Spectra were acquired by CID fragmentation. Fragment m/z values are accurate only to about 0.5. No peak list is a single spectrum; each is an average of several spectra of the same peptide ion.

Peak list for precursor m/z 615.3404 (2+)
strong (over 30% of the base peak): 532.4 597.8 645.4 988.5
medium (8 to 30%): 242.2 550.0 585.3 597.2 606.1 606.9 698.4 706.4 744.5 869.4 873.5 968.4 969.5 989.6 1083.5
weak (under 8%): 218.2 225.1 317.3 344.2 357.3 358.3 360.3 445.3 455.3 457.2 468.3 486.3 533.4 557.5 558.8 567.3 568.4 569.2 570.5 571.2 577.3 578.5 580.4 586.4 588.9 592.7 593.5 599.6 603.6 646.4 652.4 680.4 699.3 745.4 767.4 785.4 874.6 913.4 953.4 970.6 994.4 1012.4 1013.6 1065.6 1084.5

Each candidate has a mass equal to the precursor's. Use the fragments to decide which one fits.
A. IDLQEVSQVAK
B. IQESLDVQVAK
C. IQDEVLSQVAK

IQDEVLSQVAK, choice C. Per candidate, the matched b and y ions number 11 for A, 11 for B and 18 for C.

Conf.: high, 99%
Assigned peaks:
218.2  y2
225.1  b2-NH3
242.2  b2
317.3  y3
357.3  b3
445.3  y4
468.3  b4-H2O
486.3  b4
532.4  y5
533.4  y5 iso1
550.0  y10-H2O^2+
558.8  y10^2+
567.3  b5-H2O
585.3  b5
586.4  b5 iso1
645.4  y6
646.4  y6 iso1
680.4  b6-H2O
698.4  b6
699.3  b6 iso1
744.5  y7
745.4  y7 iso1
767.4  b7-H2O
785.4  b7
873.5  y8
874.6  y8 iso1
913.4  b8
988.5  y9
989.6  y9 iso1
1065.6  b10-H2O
1083.5  b10
1084.5  b10 iso1